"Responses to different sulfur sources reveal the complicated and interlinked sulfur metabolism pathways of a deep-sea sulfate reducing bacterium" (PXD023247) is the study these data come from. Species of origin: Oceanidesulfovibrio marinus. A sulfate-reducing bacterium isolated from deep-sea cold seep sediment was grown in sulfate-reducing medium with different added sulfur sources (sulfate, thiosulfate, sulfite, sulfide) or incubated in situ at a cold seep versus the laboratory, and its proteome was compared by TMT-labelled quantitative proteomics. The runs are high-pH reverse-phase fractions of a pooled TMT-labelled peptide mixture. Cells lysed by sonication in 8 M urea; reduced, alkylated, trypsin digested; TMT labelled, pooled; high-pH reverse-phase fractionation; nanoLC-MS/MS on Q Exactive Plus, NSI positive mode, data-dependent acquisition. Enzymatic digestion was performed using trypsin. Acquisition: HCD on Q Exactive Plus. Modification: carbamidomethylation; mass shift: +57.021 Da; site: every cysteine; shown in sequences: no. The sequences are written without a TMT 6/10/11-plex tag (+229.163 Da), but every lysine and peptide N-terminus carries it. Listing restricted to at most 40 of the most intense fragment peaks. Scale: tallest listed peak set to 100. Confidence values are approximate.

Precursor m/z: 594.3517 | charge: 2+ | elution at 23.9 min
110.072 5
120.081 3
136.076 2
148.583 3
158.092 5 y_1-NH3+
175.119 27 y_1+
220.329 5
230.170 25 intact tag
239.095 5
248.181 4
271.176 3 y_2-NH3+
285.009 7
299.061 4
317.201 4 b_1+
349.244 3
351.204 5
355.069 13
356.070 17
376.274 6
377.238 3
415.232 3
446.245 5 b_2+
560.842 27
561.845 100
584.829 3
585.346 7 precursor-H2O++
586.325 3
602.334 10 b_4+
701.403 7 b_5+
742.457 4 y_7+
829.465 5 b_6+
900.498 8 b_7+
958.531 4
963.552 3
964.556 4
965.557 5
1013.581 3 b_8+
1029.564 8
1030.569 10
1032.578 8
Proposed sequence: SEGVVQALR
Confidence: confident, 99%
Mods: only the fixed ones; Calculated monoisotopic mass: 1186.6873 Da; Share of listed intensity explained: 30%; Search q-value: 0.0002; Precursor neutral mass: 1186.689 Da